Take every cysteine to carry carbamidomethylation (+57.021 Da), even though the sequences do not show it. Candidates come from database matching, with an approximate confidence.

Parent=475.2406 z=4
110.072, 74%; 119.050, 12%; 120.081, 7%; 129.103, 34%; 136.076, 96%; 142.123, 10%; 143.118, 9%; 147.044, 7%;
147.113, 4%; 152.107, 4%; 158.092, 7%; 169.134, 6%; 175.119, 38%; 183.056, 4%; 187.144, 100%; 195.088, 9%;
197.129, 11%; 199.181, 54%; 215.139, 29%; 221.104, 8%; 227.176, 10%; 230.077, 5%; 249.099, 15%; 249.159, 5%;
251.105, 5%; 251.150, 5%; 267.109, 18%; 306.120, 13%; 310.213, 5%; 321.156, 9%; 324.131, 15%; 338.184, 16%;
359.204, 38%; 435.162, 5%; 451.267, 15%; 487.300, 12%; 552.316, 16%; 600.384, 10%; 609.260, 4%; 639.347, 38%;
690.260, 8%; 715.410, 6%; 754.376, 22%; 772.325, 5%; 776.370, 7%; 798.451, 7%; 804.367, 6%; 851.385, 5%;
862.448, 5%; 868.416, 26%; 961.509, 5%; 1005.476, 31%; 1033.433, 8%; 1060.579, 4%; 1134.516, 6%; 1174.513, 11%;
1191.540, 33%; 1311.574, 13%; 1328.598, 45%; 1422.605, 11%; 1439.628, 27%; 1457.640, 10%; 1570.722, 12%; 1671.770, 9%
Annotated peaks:
y1+ +R	175.119
y2+ +Y	338.184
y3+ +L	451.267
y4+ +T	552.316
y5+ +S	639.347
y6+ +D	754.376
y7+ +N	868.416
y8+ +H	1005.476
y9+ +E	1134.516
y10+ +G	1191.540
y11+ +H	1328.598
y12+ +E	1457.640
y13+ +L	1570.722
y14+ +T	1671.770
b2+ +LL	227.176
y1-NH3+	158.092
y2-NH3+	321.156
y7-NH3+	851.385
y10-NH3+	1174.513
y11-NH3+	1311.574
y12-H2O+	1439.628
b3-H2O+	310.213
a2+	199.181
LT-CO internal	187.144
HG internal	195.088
LT-H2O internal	197.129
LT internal	215.139
ND internal	230.077
EH-H2O internal	249.099
EH internal	267.109
EHG-H2O internal	306.120
EHG internal	324.131
Imm-H	110.072
Imm-Y	136.076
Interpretation: LLTLEHGEHNDSTLYR - 0.99
PTMs: none
Calculated mass: 1896.9330 Da
Mass error: +0.2 ppm
Order not shown by the fragments: none

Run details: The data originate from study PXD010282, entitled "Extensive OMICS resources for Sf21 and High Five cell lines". Species listed for the study: Spodoptera frugiperda and Trichoplusia ni. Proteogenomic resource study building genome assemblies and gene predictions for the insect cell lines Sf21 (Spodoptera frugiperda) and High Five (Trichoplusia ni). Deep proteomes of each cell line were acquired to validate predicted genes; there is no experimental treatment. The sample: strain: Sf21; material: cells; extract: tryptic peptides, high pH reversed-phase prefractionated; method: MaxQuant Andromeda peak list, HCD FTMS. Enzymatic digestion was performed using trypsin. These are deconvoluted peaks, so an ion of higher charge, the precursor included, can appear at its 1+ m/z.